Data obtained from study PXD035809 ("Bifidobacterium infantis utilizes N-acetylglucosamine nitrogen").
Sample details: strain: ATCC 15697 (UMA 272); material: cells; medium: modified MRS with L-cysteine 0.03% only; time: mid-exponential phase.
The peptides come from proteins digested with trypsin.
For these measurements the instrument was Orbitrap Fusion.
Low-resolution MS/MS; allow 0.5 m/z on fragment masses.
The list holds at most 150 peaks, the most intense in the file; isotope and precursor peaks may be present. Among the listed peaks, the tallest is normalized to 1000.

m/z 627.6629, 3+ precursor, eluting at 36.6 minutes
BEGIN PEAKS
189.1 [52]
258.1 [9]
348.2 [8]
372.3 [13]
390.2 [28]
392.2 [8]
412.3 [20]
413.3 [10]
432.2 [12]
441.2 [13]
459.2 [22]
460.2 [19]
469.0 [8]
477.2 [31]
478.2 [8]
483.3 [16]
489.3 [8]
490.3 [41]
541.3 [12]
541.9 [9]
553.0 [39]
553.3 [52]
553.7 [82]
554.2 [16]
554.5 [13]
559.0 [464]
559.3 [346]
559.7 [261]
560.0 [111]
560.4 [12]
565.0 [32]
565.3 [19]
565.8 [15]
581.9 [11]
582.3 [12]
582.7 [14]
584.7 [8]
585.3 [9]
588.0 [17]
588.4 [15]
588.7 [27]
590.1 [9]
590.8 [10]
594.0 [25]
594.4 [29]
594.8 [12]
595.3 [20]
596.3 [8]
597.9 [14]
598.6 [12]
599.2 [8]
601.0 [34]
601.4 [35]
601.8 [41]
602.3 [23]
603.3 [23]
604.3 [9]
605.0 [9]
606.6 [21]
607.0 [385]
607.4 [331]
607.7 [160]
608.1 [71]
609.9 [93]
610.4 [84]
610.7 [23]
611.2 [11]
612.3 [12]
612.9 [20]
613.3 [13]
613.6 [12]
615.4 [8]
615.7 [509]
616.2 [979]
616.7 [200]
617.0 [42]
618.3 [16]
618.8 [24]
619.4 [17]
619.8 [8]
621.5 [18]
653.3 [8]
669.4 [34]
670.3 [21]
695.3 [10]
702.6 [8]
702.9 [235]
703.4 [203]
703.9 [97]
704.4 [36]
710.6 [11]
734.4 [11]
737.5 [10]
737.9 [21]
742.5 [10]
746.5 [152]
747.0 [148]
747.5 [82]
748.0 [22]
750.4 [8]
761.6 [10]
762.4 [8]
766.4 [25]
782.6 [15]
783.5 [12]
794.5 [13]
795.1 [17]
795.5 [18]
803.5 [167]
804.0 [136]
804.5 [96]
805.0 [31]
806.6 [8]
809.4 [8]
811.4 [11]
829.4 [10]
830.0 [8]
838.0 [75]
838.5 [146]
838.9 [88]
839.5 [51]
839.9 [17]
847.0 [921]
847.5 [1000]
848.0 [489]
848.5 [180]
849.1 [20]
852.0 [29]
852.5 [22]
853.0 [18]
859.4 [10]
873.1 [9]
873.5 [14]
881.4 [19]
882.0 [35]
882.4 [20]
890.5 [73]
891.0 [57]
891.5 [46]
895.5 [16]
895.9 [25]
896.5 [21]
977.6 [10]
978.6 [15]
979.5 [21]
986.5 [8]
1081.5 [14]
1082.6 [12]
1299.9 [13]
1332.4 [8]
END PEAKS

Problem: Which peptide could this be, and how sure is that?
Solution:
#1 TSSNSPIIDALIDAAHAGK, confident, 99%

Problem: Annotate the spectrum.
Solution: 412.3 [y4], 702.9 [y14^2+], 746.5 [y15^2+ +S], 803.5 [y16^2+ +N], 847.0 [y17^2+ +S], 890.5 [y18^2+ +S], 189.1 [b2 +TS], 390.2 [b4 +SN], 477.2 [b5 +S], 607.0 [b12^2+], 459.2 [b5-H2O], 478.2 [b5 13C]

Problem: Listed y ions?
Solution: y4, y14, y15, y16, y17 and y18.